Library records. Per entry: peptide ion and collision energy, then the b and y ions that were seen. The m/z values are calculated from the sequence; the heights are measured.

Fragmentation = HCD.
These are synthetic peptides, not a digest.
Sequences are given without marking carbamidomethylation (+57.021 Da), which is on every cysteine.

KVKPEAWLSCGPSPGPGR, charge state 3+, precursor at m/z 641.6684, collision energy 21
175.119   5 <y1>
228.171   11 <b2>
242.137   32 <y5++>
329.193   5 <y3>
334.180   47 <y7++>
356.266   16 <b3>
362.690   26 <y8++>
386.215   5 <y4>
420.242   21 <b7++>
442.706   47 <y9++>
476.784   68 <b8++>
483.267   100 <y5>
486.222   42 <y10++>
520.300   32 <b9++>
542.764   21 <y11++>
570.299   16 <y6>
600.316   58 <b10++>
628.826   89 <b11++>
635.803   5 <y12++>
653.398   5 <b6>
667.352   100 <y7>
720.869   79 <b13++>
724.374   100 <y8>
784.370   37 <y15++>
797.906   11 <b15++>
839.477   26 <b7>
848.417   16 <y16++>
874.943   11 <b17++>
884.404   47 <y9>
897.951   11 <y17++>
952.561   32 <b8>
971.436   68 <y10>
1039.594   21 <b9>
1084.520   11 <y11>
1199.624   11 <b10>
1256.646   16 <b11>
1440.730   5 <b13>

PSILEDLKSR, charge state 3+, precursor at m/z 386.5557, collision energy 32
175.119   24 <y1>
185.092   32 <b2>
195.627   5 <y3++>
252.169   50 <y4++>
262.151   72 <y2>
298.176   25 <b3>
309.682   11 <y5++>
374.203   11 <y6++>
390.246   88 <y3>
411.260   7 <b4>
430.745   43 <y7++>
487.287   7 <y8++>
503.330   51 <y4>
530.803   12 <y9++>
540.303   4 <b5>
618.357   61 <y5>
655.330   7 <b6>
747.400   85 <y6>
860.484   100 <y7>

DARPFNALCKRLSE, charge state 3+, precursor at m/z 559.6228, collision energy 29
148.060   18 <y1>
187.071   5 <b2>
235.092   7 <y2>
316.690   5 <y5++>
343.172   11 <b3>
351.172   24 <b6++>
386.690   44 <b7++>
396.705   25 <y6++>
443.233   4 <b8++>
453.247   20 <y7++>
488.766   11 <y8++>
504.278   16 <y4>
545.787   4 <y9++>
587.294   15 <b5>
632.373   31 <y5>
665.346   13 <b11++>
667.848   25 <y11++>
701.337   38 <b6>
721.888   4 <b12++>
745.898   4 <y12++>
765.404   7 <b13++>
772.374   78 <b7>
792.403   100 <y6>
885.458   18 <b8>
905.487   18 <y7>
976.524   4 <y8>
1045.488   2 <b9>

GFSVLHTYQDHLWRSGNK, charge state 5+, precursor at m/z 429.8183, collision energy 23
147.113   8 <y1>
205.097   24 <b2>
333.182   8 <y8+++>
374.198   4 <y6++>
430.741   12 <y7++>
468.565   4 <y11+++>
499.270   16 <y8++>
502.248   24 <y12+++>
547.934   68 <y13+++>
556.783   12 <y9++>
585.629   100 <y14+++>
618.652   8 <y15+++>
620.813   8 <y10++>
647.662   4 <y16+++>
702.344   8 <y11++>
747.390   4 <y6>
752.868   28 <y12++>